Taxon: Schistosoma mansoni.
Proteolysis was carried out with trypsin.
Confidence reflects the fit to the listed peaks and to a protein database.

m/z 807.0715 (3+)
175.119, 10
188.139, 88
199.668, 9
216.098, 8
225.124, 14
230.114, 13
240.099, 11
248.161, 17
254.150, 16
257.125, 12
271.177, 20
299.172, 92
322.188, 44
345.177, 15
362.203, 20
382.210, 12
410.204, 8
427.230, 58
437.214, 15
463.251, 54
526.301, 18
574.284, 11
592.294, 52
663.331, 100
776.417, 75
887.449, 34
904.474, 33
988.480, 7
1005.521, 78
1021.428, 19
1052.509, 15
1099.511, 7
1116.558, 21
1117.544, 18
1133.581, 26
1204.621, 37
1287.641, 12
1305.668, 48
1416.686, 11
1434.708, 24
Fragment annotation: 216.098 (TN internal), 230.114 (QT internal), 248.161 (y2), 257.125 (QQ internal), 271.177 (a2), 299.172 (b2), 345.177 (y3-NH3), 362.203 (y3), 410.204 (b3-NH3), 427.230 (b3), 463.251 (y4), 526.301 (b4), 574.284 (y5-H2O), 592.294 (y5), 663.331 (y6), 776.417 (y7), 887.449 (y8-NH3), 904.474 (y8), 1005.521 (y9), 1052.509 (y19-NH3++), 1116.558 (y10-NH3), 1133.581 (y10), 1204.621 (y11), 1305.668 (y12), 1416.686 (y13-H2O), 1434.708 (y13)
Potential peptides:
1. (cam)-IQQVDTDKETAQTQLAETNTK (moderate)